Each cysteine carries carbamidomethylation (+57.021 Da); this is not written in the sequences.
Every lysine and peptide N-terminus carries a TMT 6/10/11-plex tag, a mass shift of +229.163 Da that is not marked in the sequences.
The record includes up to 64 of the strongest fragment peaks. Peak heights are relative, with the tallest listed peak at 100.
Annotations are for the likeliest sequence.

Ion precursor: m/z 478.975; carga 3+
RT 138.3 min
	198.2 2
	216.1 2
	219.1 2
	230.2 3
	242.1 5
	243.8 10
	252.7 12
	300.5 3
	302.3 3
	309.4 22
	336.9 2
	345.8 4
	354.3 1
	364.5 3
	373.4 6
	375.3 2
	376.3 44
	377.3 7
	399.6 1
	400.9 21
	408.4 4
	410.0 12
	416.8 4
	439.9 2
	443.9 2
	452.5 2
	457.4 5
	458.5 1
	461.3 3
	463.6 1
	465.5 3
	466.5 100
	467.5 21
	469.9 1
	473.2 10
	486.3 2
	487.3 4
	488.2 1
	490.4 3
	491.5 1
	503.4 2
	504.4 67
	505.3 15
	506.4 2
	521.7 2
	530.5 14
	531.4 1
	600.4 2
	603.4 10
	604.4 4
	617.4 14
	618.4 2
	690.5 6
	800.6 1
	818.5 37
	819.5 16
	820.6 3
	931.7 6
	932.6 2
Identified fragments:
y1: 376.3
y2: 504.4
y2^2: 252.7
y3: 617.4
y3^2: 309.4
y4^2: 373.4
y5^2: 416.8
b1: 377.3
b2: 490.4
b3: 603.4
b4: 690.5
b4^2: 345.8
b5: 818.5
b5^2: 410.0
b6: 931.7
b6^2: 466.5
b7^2: 530.5
y2-NH3: 487.3
b5-H2O^2: 400.9
b6-H2O^2: 457.4
y2-NH3 M+1: 488.2
b2 M+1: 491.5
y2 M+1: 505.3
b3 M+1: 604.4
y3 M+1: 618.4
b5 M+1: 819.5
b6 M+1: 932.6
Best candidate: FLLSQLQK
Certainty: almost certain
Alternative assignments: nothing close
Modifications: only the fixed ones
Molecular formula: C62[13C]8H117N13[15N]2O16
Theoretical neutral mass: 1433.9012 Da
Explained intensity: 81%
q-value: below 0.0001
Protein's organism: Homo sapiens
Neutral mass: 1433.903 Da

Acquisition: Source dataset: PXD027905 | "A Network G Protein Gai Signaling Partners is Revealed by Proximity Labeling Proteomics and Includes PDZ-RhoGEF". Derived from Homo sapiens. The digesting enzyme was trypsin. Fragmentation was carried out by CID, with Orbitrap Fusion as the instrument. Fragments were measured at unit resolution, so match them within 0.5 m/z.